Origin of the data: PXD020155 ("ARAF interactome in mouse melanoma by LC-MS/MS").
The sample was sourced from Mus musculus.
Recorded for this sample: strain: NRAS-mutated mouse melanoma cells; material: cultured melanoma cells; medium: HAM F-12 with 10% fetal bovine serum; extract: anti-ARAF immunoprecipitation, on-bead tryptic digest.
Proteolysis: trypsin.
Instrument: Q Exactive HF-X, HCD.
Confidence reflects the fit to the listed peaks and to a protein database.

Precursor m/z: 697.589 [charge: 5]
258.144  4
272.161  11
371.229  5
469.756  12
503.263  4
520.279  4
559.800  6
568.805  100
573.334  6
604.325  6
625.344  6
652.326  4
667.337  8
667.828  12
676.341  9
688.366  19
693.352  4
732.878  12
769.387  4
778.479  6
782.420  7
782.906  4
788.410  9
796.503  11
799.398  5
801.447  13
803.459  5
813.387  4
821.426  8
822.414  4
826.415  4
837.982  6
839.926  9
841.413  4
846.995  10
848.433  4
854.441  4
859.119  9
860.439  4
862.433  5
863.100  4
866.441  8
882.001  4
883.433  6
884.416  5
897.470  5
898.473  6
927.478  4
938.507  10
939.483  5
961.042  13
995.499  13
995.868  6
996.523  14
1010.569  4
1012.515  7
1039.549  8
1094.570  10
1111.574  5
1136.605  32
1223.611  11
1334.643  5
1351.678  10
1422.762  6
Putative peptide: SALVKPVTINVGRAGAASLDVIQEVEYVKEEAK
Est. probability: 90%
Formula: C154H259N41O50
Calculated monoisotopic mass: 3482.8984 Da
Backbone bonds with an ion: 15 of 32
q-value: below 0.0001
Protein match: Probable ATP-dependent RNA helicase DDX41 (Ddx41, Q91VN6)
Organism: Mus musculus
Ion assignments:
961.042 → b20^2
995.499 → y8
667.828 → y11-17^2
732.878 → y12^2
1223.611 → y10
796.503 → b8
272.161 → b3
846.995 → b18^2
1094.570 → y9
1351.678 → y11
676.341 → y11^2
839.926 → y14^2
859.119 → y24^3
667.337 → y11-18^2
1039.549 → y19^2
782.420 → y13^2
604.325 → y5
778.479 → b8-18
995.868 → y28^3
837.982 → b18-18^2
1334.643 → y11-17
371.229 → b4
520.279 → internal-EYVK
693.352 → y19^3
1010.569 → b21^2